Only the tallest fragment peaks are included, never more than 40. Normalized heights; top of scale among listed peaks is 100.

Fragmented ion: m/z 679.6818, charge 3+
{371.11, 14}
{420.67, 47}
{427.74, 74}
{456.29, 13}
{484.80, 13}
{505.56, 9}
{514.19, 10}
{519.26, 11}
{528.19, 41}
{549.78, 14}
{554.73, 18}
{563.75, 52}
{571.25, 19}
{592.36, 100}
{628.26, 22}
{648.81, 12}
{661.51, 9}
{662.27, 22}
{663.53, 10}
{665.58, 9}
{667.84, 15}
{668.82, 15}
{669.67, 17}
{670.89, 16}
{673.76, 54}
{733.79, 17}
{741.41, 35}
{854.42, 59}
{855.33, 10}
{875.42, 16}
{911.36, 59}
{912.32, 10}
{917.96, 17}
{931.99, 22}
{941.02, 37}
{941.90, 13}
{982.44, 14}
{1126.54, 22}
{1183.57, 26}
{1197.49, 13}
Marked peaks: 571.25 y5 | 628.26 y6 | 741.41 y7 | 854.42 y8 | 427.74 y8 2+ | 982.44 y10 | 1197.49 y13 | 420.67 b6 2+ | 484.80 b8 2+ | 528.19 b9 2+ | 1183.57 b11 | 592.36 b11 2+ | 648.81 b12 2+ | 733.79 b14 2+ | 875.42 b17 2+ | 931.99 b18 2+ | 519.26 b9-H2O 2+ | 456.29 y9 2+ or b7 2+ | 554.73 b10-H2O 2+ or y12-H2O 2+ | 563.75 y12 2+ or b10 2+ | 911.36 y9 or b7 | 1126.54 y12 or b10 | 673.76 precursor-H2O 3+ | 855.33 y8 13C
Sequence: (+229.16)-RGPNGEAGSAGP(+15.99)P(+15.99)GP(+15.99)P(+15.99)GLR, likely
Neutral mass: 2036.024 Da

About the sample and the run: The sample was prepared from Homo sapiens. Peptides were generated by digestion with trypsin. Precursors were fragmented using CID; instrument: Orbitrap Fusion. Fragments were measured at unit resolution, so match them within 0.5 m/z.